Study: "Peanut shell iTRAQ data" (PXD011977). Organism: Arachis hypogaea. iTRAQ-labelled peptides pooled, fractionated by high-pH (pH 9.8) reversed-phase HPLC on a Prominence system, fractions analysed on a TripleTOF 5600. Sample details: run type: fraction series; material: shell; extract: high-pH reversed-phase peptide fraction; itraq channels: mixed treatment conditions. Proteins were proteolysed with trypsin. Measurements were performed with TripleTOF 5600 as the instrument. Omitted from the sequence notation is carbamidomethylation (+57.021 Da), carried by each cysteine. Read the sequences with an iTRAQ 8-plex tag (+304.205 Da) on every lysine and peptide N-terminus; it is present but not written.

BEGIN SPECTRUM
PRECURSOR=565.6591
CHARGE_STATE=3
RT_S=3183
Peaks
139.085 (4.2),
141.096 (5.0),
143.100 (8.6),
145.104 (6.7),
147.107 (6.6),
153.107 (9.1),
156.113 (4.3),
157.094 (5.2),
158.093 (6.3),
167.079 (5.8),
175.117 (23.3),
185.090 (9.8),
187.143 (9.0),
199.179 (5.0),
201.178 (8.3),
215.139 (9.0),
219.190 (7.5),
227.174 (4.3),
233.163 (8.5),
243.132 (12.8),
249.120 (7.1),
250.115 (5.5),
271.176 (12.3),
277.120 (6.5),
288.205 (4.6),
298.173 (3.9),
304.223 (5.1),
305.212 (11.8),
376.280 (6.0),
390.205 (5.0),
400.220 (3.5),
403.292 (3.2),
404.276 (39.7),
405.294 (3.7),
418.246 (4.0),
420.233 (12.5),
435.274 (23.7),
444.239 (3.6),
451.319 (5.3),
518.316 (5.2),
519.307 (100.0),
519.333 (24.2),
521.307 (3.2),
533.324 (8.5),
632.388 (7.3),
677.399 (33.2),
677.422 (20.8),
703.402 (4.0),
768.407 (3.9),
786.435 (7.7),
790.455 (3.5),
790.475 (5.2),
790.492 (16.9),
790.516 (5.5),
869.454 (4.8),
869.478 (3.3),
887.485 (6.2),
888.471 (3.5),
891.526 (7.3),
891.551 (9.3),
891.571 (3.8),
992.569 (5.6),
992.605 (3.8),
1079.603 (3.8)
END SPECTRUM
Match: VDPSTTLLEFLR - 99%
Mods: only the fixed ones
Calculated mass: 1693.9557 Da
Mass error: -0.2 ppm
Intensity explained: 58%
Backbone bonds with an ion: 10 of 11
Neutral mass: 1693.955 Da
Peaks accounted for: {"y1": 175.12, "y2": 288.21, "y3": 435.27, "y5": 677.40, "y6": 790.48, "y7": 891.53, "y8": 992.57, "y9": 1079.60, "b1": 404.28, "b2": 519.31, "b4": 703.40, "y1-NH3": 158.09, "y2-NH3": 271.18, "y3-NH3": 418.25, "b5-H2O": 786.44, "b6-H2O": 887.49, "a1": 376.28, "PS-H2O internal": 167.08, "PS internal": 185.09, "TL-CO internal": 187.14, "LL-CO internal": 199.18, "TL internal": 215.14, "LL internal": 227.17, "LE internal": 243.13, "intact tag": 305.21}